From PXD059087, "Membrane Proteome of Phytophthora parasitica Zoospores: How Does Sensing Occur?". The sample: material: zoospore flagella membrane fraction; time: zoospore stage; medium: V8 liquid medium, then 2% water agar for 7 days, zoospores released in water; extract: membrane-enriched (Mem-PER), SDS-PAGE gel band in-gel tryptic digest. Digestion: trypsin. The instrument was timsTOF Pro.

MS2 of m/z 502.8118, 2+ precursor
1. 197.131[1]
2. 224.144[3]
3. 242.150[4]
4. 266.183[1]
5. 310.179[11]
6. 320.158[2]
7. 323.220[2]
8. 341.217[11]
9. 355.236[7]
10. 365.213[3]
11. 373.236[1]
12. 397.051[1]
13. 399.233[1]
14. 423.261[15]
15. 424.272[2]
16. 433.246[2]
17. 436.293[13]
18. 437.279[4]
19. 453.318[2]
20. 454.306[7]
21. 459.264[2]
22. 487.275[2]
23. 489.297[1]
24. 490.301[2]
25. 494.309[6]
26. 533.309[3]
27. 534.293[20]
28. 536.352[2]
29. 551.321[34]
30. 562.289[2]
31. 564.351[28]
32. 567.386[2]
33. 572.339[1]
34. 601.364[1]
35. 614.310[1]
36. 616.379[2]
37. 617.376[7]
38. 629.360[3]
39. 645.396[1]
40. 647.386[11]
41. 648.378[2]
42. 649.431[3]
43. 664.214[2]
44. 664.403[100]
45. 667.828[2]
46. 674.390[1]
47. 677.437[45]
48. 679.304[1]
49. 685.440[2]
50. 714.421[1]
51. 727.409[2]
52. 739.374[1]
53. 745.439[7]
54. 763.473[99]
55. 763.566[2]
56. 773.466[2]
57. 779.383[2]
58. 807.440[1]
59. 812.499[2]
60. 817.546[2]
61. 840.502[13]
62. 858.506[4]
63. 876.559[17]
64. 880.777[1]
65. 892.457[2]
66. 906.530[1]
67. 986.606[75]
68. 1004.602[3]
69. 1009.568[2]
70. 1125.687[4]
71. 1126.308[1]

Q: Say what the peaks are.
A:
  310.179 y(2)
  423.261 y(3)
  551.321 y(4)
  664.403 y(5)
  763.473 y(6)
  876.559 y(7)
  242.150 b(2)
  341.217 b(3)
  454.306 b(4)
  858.506 b(7)
  533.309 y(4)-18
  534.293 y(4)-17
  647.386 y(5)-17
  436.293 b(4)-18
  437.279 b(4)-17
  564.351 b(5)-18
  677.437 b(6)-18
  840.502 b(7)-18
  355.236 int. LQL

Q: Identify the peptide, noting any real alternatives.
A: QLVLQLYK - 99%

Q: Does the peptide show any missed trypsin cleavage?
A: No, none.

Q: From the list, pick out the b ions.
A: b2, b3, b4 and b7.

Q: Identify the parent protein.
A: SAYSvFN domain-containing protein (L917_13865, W2KQX9), residues 79 to 86 (other genes whose proteins hold it: 3).